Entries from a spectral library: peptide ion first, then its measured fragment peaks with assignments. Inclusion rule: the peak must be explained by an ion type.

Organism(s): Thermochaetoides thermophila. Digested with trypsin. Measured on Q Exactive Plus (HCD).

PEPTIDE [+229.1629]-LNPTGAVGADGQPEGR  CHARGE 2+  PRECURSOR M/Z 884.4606
112.086 ... 2 Imm-R-17
158.092 ... 2 y1-17
175.118 ... 6 y1
199.107 ... 2 internal PT
227.102 ... 4 internal PE
230.170 ... 32 whole tag
232.140 ... 17 y2
244.093 ... 1 internal GAD
284.123 ... 1 internal PEG
299.171 ... 1 internal AVGA
315.258 ... 21 a1
327.165 ... 1 internal PTGA
343.253 ... 38 b1
361.183 ... 1 y3
429.301 ... 9 a2
440.272 ... 1 b2-17
441.208 ... 15 y4-17
457.296 ... 60 b2
458.235 ... 14 y4
554.349 ... 3 b3
586.292 ... 2 y5
626.289 ... 2 y6-17
627.398 ... 3 a4
643.314 ... 100 y6
655.398 ... 7 b4
656.318 ... 1 y14(2+)
656.816 ... 2 y14(2+) isotope
684.417 ... 1 a5
712.414 ... 7 b5
740.333 ... 2 y7-18
741.317 ... 3 y7-17
755.463 ... 4 a6
758.343 ... 5 y7
783.454 ... 16 b6
829.376 ... 3 y8
854.528 ... 2 a7
869.371 ... 1 y9-17
875.455 ... 13 prec-18(2+)
875.951 ... 30 prec-17(2+)
882.524 ... 18 b7
886.398 ... 18 y9
939.545 ... 7 b8
968.444 ... 2 y10-17
982.587 ... 1 a9
985.467 ... 9 y10
1010.578 ... 5 b9
1056.502 ... 5 y11
1107.594 ... 1 b10-18
1108.582 ... 2 b10-17
1113.525 ... 14 y12
1125.607 ... 46 b10
1182.630 ... 5 b11
1214.572 ... 7 y13
1282.697 ... 4 a12
1293.625 ... 3 y14-18
1294.608 ... 2 y14-17
1310.687 ... 17 b12
1311.624 ... 55 y14
1407.661 ... 2 y15-18
1408.644 ... 3 y15-17
1425.668 ... 31 y15
1536.785 ... 5 b14
Assignment confidence: 0.99

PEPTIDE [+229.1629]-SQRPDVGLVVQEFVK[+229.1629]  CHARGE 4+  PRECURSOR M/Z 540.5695
101.071 ... 3 Imm-Q
102.055 ... 4 Imm-E
120.080 ... 31 Imm-F
219.149 ... 4 internal FV-28
228.134 ... 4 internal VQ
230.113 ... 2 internal QE-28
230.169 ... 5 whole tag
238.175 ... 2 y2(2+)
240.097 ... 2 internal QE-18
247.143 ... 1 internal FV
258.108 ... 5 internal QE
357.176 ... 2 internal VQE
376.274 ... 63 y1
407.223 ... 5 b5(2+)
431.255 ... 4 y5-18(2+)
475.343 ... 52 y2
485.268 ... 7 b7(2+)
591.344 ... 100 b9(2+)
622.411 ... 33 y3
640.878 ... 57 b10(2+)
704.908 ... 38 b11(2+)
733.444 ... 4 y4-18
751.454 ... 24 y4
760.917 ... 5 b12-17(2+)
769.429 ... 43 b12(2+)
813.442 ... 2 b5
842.961 ... 3 b13(2+)
843.466 ... 3 b13(2+) isotope
862.486 ... 6 y5-17
879.513 ... 4 y5
952.509 ... 1 b7-17
1054.621 ... 2 a8
1065.586 ... 1 b8-17
1082.614 ... 6 b8
1153.688 ... 2 a9
1181.682 ... 6 b9
1252.752 ... 1 a10
1280.751 ... 4 b10
Assignment confidence: 0.99